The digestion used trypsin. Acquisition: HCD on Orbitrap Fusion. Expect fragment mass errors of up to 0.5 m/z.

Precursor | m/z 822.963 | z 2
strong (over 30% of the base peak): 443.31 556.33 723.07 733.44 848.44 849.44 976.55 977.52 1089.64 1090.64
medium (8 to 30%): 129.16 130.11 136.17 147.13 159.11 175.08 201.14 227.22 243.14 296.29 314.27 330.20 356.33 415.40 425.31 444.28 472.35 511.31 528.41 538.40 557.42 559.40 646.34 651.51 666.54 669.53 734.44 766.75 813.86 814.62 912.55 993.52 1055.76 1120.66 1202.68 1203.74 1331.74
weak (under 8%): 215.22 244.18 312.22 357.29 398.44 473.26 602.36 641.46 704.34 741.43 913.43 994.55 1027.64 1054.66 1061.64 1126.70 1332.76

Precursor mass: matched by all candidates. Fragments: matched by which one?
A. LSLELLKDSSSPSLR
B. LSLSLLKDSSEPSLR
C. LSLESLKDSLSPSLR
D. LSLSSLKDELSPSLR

Option A. For the b and y ions, the match counts are 19 for A, 8 for B, 11 for C and 9 for D.

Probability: 99%
Peak identities: 175.08 -> y1 | 201.14 -> b2 | 296.29 -> b3-H2O | 314.27 -> b3 | 425.31 -> b4-H2O | 443.31 -> b4 | 444.28 -> b4 13C | 472.35 -> y4 | 473.26 -> y4 13C | 528.41 -> a5 | 538.40 -> b5-H2O | 556.33 -> b5 | 557.42 -> b5 13C | 559.40 -> y5 | 641.46 -> a6 | 646.34 -> y6 | 651.51 -> b6-H2O | 666.54 -> y12++ | 669.53 -> b6 | 723.07 -> y13++ | 733.44 -> y7 | 734.44 -> y7 13C | 766.75 -> y14++ | 813.86 -> precursor-H2O++ | 848.44 -> y8 | 849.44 -> y8 13C | 912.55 -> b8 | 913.43 -> b8 13C | 976.55 -> y9 | 977.52 -> y9 13C | 1089.64 -> y10 | 1090.64 -> y10 13C | 1202.68 -> y11 | 1203.74 -> y11 13C | 1331.74 -> y12 | 1332.76 -> y12 13C